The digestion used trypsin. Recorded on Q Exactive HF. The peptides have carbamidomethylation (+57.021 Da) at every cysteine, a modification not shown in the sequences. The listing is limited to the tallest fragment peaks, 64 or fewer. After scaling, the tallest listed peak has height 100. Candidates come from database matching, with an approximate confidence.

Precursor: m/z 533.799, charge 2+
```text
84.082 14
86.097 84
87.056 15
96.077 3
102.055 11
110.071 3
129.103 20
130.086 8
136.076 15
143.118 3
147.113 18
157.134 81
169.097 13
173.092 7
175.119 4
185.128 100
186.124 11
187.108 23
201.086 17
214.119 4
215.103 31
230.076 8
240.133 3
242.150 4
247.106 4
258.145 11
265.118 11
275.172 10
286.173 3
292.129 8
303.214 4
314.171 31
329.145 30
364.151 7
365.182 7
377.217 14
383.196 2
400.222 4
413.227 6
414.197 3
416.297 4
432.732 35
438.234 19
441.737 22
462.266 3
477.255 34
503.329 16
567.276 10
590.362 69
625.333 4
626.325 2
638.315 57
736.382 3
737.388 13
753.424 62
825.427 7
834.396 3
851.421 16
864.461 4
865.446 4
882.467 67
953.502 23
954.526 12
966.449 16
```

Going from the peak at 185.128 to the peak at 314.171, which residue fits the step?
It works out to 129.043, which fits glutamate (E) (residue mass 129.043).

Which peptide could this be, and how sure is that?
LAEYSSLRK
Confidence: 0.99
Lower-ranked matches: nothing close

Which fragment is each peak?
immonium K-NH3 84.08, immonium L/I 86.10, immonium E 102.06, y1-H2O 129.10, y1-NH3 130.09, immonium Y 136.08, y1 147.11, a2 157.13, AE-CO internal 173.09, b2 185.13, AE internal 201.09, a3 286.17, y2 303.21, b3 314.17, AEY internal 364.15, y6^2 377.22, y3 416.30, y7-H2O^2 432.73, y7^2 441.74, y8^2 477.26, y4 503.33, y5 590.36, y6 753.42, y7-H2O 864.46, y7-NH3 865.45, y7 882.47, y8 953.50
Likely co-fragmented peptide: VDNVAEYQK/2 at m/z 533.26, with b2 215.10, y2 275.17, b3 329.15, y3 438.23, y4 567.28, y5 638.32, y7 851.42, y8 966.45